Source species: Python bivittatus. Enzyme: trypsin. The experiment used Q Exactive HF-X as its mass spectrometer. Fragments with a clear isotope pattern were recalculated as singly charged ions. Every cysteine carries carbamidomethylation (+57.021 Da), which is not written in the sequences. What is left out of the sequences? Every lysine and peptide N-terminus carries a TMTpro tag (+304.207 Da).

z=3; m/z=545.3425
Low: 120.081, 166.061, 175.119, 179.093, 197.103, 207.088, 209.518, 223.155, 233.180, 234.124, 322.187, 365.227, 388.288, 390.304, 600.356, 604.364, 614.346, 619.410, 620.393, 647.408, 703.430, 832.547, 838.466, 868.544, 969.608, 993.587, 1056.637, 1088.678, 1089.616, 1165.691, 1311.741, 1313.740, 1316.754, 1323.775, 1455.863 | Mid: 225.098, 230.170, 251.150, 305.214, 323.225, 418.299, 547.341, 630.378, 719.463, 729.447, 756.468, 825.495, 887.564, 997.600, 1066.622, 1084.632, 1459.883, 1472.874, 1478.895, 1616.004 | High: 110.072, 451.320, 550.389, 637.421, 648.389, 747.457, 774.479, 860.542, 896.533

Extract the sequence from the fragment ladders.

Precursor at m/z 545.3425 and 3+, hence neutral mass 1633.006 Da.

The y ions, taken from the C-terminus, build up from water plus a proton (19.018):
y1 451.320: +432.302 = K(+304.21)
y2 550.389: +99.069 = V
y3 637.421: +87.032 = S
y4 774.479: +137.058 = H
y5 887.564: +113.085 = L/I
Going from the last y ion to the whole peptide (MH+): 746.45 = an unassigned stretch

b series | from N-terminus | start H+ (1.007):
b1 418.299: +417.292 = L/I with the terminal +304.21
b2 547.341: +129.042 = E
b3 648.389: +101.048 = T
b4 747.457: +99.068 = V
b5 860.542: +113.085 = L/I
b6 997.600: +137.058 = H
b7 1084.632: +87.032 = S
The last b ion falls 531.37 short of MH+ minus water, which corresponds to a mass that would fit K(+304.21) + V

So the match is LETVLHSVK, and its mass works out to 1633.006 Da. The masses do not tell L from I, so that choice is not read from the ladders.

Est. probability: 0.99
Fragment matches: 110.072 immonium H; 197.103 HS-CO internal; 207.088 HS-H2O internal; 223.155 LH-CO internal; 225.098 HS internal; 251.150 LH internal; 305.214 whole tag; 390.304 a1; 418.299 b1; 451.320 y1; 547.341 b2; 550.389 y2; 600.356 y8-NH3 2+; 619.410 y3-H2O; 620.393 a3; 630.378 b3-H2O; 637.421 y3; 648.389 b3; 719.463 a4; 729.447 b4-H2O; 747.457 b4; 756.468 y4-H2O; 774.479 y4; 832.547 a5; 860.542 b5; 887.564 y5; 969.608 y6-NH3; 997.600 b6; 1056.637 a7; 1066.622 b7-H2O; 1084.632 b7; 1165.691 b8-H2O